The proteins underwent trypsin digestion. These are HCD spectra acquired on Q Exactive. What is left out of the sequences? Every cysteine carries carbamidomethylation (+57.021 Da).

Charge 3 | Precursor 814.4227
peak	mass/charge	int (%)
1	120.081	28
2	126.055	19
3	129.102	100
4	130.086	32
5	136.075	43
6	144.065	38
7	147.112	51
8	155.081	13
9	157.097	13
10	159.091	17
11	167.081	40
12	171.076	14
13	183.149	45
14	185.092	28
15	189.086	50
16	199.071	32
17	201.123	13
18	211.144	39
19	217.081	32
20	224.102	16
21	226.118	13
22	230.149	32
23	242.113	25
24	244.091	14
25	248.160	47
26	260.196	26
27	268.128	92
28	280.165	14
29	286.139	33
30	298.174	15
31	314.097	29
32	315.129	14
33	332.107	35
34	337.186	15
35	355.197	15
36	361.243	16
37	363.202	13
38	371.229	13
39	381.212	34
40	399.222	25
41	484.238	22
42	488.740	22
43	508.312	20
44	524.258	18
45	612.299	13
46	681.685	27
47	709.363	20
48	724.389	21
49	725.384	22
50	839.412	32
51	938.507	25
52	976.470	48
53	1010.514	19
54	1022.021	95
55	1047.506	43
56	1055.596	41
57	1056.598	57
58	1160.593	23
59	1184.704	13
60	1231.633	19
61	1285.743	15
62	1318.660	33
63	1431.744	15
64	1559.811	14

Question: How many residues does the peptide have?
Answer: Number of residues: 24.

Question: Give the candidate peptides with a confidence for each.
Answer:
1. IPSTPGSLEGALSALAHDSEFLTK (99%)

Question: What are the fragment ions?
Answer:
y1-H2O: 129.102
y20^2: 1022.021
internal PST-H2O: 268.128
y1: 147.112
internal ST: 189.086
y8: 976.470
y2: 248.160
a2: 183.149
y9: 1047.506
internal PS-H2O: 167.081
b2: 211.144
internal DSE: 332.107
b4-H2O: 381.212
y12: 1318.660
internal PST: 286.139
y2-H2O: 230.149
internal SE: 217.081
y7: 839.412
internal SE-H2O: 199.071
y1-NH3: 130.086
internal DSE-H2O: 314.097
imm(F): 120.081
internal PS: 185.092
b4: 399.222
internal PGS: 242.113
y10: 1160.593
y8^2: 488.740
internal PGSLE: 484.238
y6: 724.389
y4: 508.312
b11: 1010.514
y11: 1231.633
y9^2: 524.258
internal PGS-H2O: 224.102
y3: 361.243
internal PGSL: 355.197
b3: 298.174
y13: 1431.744
internal ST-H2O: 171.076
y15: 1559.811
b3-H2O: 280.165
a4: 371.229
internal SL: 201.123
internal PG: 155.081
internal PS-CO: 157.097

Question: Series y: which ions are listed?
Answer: y1, y2, y3, y4, y6, y7, y8, y9, y10, y11, y12, y13, y15 and y20.

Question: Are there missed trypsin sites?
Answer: Missed sites: 0.

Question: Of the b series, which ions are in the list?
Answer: b2, b3, b4 and b11.